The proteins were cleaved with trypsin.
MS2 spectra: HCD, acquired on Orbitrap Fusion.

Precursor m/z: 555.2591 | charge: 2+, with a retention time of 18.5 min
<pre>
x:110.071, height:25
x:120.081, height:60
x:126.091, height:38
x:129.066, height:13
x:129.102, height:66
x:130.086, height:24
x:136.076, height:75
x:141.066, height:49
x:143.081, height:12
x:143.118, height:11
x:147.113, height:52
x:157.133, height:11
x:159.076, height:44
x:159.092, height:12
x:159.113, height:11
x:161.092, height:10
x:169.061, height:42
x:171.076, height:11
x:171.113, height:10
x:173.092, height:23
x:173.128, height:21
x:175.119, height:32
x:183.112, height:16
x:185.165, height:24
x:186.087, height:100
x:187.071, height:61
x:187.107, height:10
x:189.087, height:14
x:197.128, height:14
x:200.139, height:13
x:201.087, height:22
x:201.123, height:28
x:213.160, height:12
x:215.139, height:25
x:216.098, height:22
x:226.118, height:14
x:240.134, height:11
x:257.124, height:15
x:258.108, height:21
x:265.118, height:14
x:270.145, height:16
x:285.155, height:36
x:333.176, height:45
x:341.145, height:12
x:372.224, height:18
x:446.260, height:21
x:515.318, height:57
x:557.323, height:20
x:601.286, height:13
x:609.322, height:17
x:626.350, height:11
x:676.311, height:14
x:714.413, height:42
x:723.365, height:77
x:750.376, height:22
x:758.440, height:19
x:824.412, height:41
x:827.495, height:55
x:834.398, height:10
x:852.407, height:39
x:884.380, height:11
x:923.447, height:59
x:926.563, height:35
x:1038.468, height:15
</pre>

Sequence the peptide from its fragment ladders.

A neutral mass of 1108.504 Da follows from the precursor at m/z 555.2591 with charge 2+.

y series, read from the C-terminus, starting from water plus a proton (19.018):
y1 147.113: +128.095 = K
y? 333.176: +186.063 = possibly W, or A + D, or E + G (order not shown)
y? 446.260: +113.084 = L/I
y? 609.322: +163.062 = Y
y? 723.365: +114.043 = N
y? 852.407: +129.042 = E
y? 923.447: +71.040 = A
y? 1038.468: +115.021 = D
MH+ - last y ion: 71.04 = A

From a start of one proton (1.007), the b ions read from the N-terminal end:
b? 187.071: +186.064 = possibly W, or A + D, or E + G (order not shown)
b? 258.108: +71.037 = A

That gives ADAENYL[gap 186.063]K; these steps do not settle the rest. L stands for leucine or isoleucine, which have the same mass.

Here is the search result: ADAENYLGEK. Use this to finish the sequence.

GE accounts for the 186.063 gap (calc. 186.064).
Total: 1108.504 Da calculated, 1108.504 Da from the precursor.

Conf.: 99%
Peak labels:
y_1: 147.113
y_3: 333.176
y_4: 446.260
y_5: 609.322
y_6: 723.365
y_7: 852.407
y_8: 923.447
y_9: 1038.468
b_2: 187.071
b_3: 258.108
y_1-H2O: 129.102
y_1-NH3: 130.086
y_7-H2O: 834.398
b_2-H2O: 169.061
a_2: 159.076
imm. Y: 136.076